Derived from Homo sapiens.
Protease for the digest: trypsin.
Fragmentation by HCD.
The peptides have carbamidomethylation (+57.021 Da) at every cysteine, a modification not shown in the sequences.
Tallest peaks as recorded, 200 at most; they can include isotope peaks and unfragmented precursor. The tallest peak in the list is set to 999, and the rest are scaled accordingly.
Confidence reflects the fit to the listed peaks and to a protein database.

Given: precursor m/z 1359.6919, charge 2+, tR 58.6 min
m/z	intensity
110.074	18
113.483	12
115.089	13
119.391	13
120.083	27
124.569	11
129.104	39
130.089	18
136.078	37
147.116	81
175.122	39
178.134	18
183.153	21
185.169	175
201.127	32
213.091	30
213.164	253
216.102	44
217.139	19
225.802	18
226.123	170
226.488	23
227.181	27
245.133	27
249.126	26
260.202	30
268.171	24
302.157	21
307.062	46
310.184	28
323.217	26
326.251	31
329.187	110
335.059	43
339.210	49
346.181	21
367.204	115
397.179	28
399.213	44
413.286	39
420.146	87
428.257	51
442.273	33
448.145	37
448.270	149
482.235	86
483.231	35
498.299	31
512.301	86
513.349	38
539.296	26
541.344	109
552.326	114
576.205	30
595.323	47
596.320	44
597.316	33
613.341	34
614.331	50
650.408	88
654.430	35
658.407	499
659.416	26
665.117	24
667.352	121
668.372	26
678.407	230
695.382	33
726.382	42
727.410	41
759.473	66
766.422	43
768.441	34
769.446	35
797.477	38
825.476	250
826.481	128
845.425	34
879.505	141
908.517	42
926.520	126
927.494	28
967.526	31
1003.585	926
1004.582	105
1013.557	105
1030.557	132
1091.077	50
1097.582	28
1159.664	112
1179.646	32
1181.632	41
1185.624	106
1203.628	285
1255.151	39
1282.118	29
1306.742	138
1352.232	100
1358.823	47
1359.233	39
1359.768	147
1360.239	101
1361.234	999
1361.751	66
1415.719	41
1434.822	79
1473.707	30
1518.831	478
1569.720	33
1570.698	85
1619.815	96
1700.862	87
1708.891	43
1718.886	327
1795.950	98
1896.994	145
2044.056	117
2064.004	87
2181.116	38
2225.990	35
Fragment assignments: immonium H 110.074, immonium F 120.083, y1-H2O 129.104, y1-NH3 130.089, y1 147.116, a2 185.169, b2 213.164, y2 260.202, internal PIG 268.171, internal IGM 302.157, internal SQL 329.187, internal PFT 346.181, internal PIGM 399.213, b4 428.257, y4 448.270, internal PIGML 512.301, a5 513.349, b5 541.344, internal PFTPIG 613.341, a6 650.408, y6 658.407, y6 isotope 659.416, b6 678.407, a7 797.477, b7 825.476, b7 isotope 826.481, b8-H2O 908.517, b8 926.520, y9 1003.585, y9 isotope 1004.582, b9 1013.557, y11 1159.664, b10-H2O 1181.632, y12 1306.742, parent^2+ 1359.233, y14 1518.831
Peptide: LVSQLHFTSWPDFGVPFTPIGMLK picked at isotope +1 - 0.90
Modifications: none
Chemical formula: C131H193N29O32S
Explained intensity: 44%
Bond coverage: 15 of 23
Protein match: Receptor-type tyrosine-protein phosphatase epsilon (PTPRE, P23469)
Residues whose order the peaks leave open: L1-V2, S3-Q4, P11-D12, G14-V15, P16-T18, P19-I20, G21-M22